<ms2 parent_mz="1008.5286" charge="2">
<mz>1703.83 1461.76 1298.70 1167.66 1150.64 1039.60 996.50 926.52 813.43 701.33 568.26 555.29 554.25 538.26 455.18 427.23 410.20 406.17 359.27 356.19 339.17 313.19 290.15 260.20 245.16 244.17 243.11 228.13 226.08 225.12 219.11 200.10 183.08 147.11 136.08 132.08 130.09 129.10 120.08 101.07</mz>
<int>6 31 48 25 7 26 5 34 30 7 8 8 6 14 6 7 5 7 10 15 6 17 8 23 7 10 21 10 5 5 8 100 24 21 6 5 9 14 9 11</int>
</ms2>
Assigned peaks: 147.11 y1, 260.20 y2, 359.27 y3, 813.43 y7, 926.52 y8, 1039.60 y9, 1167.66 y10, 1298.70 y11, 1461.76 y12, 200.10 b2, 313.19 b3, 427.23 b4, 555.29 b5, 129.10 y1-H2O, 130.09 y1-NH3, 1150.64 y10-NH3, 183.08 b2-NH3, 410.20 b4-NH3, 538.26 b5-NH3, 701.33 b6-NH3, 228.13 internal-LN, 243.11 internal-NQ, 356.19 internal-QLN, 406.17 internal-NQY, 455.18 internal-IEN[Ammonia-loss]D, 101.07 Imm-Q, 136.08 Imm-Y
Proposed peptides: {"AQLNQYMQLIEN[Ammonia-loss]DIVLK": "moderate, 70%"}
Precursor neutral mass: 2015.043 Da

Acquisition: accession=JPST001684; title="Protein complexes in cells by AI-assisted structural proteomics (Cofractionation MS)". Sample origin: Bacillus subtilis subsp. subtilis str. 168. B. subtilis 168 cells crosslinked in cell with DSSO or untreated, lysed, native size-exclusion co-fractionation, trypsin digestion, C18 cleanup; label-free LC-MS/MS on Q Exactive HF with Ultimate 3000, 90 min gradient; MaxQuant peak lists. Sample conditions: strain: 168. The proteins underwent trypsin digestion.